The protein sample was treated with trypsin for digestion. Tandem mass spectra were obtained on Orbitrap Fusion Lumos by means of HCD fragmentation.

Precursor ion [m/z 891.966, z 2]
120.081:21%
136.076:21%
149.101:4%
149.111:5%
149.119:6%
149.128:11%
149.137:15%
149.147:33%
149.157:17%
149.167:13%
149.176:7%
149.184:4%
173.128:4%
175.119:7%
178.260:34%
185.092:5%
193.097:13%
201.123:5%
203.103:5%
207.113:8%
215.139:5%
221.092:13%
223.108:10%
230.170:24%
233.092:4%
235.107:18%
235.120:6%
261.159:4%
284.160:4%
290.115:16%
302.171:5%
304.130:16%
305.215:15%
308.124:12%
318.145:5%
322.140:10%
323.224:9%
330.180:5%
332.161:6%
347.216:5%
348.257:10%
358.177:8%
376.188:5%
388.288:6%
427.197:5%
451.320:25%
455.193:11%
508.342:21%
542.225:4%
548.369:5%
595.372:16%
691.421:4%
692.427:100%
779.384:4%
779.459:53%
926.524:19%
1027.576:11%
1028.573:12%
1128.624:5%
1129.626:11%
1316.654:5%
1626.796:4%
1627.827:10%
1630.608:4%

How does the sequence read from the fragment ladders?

At charge 2+, a precursor m/z of 891.966 gives a neutral mass of 1781.917 Da.

Starting from water plus a proton (19.018), the y series reads from the C-terminus:
y1 451.320: +432.302 = K(+304.21)
y2 508.342: +57.022 = G
y3 595.372: +87.030 = S
y4 692.427: +97.055 = P
y5 779.459: +87.032 = S
y6 926.524: +147.065 = F
y7 1027.576: +101.052 = T
y8 1128.624: +101.048 = T
From: last y ion; to: whole peptide (MH+); difference: 654.30 = a stretch that the mass alone does not identify

From the N-terminus, the b series, with one proton (1.007) as its origin:
b2 221.092: +220.085 = a gap, perhaps G + Y
b3 308.124: +87.032 = S
b4 455.193: +147.069 = F
b5 542.225: +87.032 = S

From b 542.225, y 1128.624 and the neutral mass: 113.08 = L/I

Together the steps give <220.085>SFSLTTFSPSGK[+304.2071], with each open stretch written as its mass. Each L may be isoleucine.

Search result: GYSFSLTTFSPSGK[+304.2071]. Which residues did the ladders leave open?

220.085 = GY (calculated 220.085)
Peptide mass: 1781.916 Da (calculated).

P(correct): 0.99
Ion assignments: 451.320 is y1 +K[+304.2071]; 508.342 is y2 +G; 595.372 is y3 +S; 692.427 is y4 +P; 779.459 is y5 +S; 926.524 is y6 +F; 1027.576 is y7 +T; 1128.624 is y8 +T; 221.092 is b2 +GY; 308.124 is b3 +S; 455.193 is b4 +F; 542.225 is b5 +S; 290.115 is b3-H2O; 193.097 is a2; 427.197 is a4; 173.128 is int. SL-CO; 185.092 is int. SP; 201.123 is int. SL; 203.103 is int. TT; 207.113 is int. SF-CO; 215.139 is int. LT; 235.107 is int. SF; 284.160 is int. SLT-H2O; 302.171 is int. SLT; 304.130 is int. SFS-H2O; 322.140 is int. SFS; 332.161 is int. FSP; 120.081 is imm F; 136.076 is imm Y; 305.215 is tag ion; 1028.573 is y7 M+1